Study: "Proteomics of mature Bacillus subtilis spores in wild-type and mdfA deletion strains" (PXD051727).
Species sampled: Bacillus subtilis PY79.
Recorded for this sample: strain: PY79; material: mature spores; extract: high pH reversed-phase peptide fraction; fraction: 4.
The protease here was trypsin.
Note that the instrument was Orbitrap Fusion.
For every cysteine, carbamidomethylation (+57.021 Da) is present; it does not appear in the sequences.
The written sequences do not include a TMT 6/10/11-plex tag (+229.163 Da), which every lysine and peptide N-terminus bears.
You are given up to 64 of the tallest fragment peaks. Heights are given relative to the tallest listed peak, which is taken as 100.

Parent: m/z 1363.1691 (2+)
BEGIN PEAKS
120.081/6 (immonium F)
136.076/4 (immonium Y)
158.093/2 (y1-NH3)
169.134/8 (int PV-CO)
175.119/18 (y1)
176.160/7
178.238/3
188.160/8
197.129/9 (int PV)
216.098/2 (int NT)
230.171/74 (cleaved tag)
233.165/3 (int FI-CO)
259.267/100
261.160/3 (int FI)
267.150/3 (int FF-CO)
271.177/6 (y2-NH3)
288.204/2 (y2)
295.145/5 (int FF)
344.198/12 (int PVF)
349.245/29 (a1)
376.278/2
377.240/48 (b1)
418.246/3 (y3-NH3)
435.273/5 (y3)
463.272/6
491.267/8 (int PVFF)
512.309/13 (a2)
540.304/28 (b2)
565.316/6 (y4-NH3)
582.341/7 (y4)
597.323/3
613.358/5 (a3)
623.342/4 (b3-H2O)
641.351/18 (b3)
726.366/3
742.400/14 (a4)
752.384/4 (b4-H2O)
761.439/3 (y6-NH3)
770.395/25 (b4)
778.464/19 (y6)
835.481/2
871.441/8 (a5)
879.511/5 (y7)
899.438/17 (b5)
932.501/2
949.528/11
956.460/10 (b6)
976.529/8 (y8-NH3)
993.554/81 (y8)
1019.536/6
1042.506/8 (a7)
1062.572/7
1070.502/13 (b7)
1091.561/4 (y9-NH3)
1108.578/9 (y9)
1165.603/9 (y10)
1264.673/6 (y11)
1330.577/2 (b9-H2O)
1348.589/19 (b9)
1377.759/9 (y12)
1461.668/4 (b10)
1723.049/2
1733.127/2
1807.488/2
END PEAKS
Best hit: FYTEEGNYDIVGN(deam)NTPVFFIR, probability 98%
Modifications: deamidation on N13 | Chemical formula: C124[13C]4H182N27[15N]O38 | Precursor mass error: -1.4 ppm | Precursor neutral mass: 2724.324 Da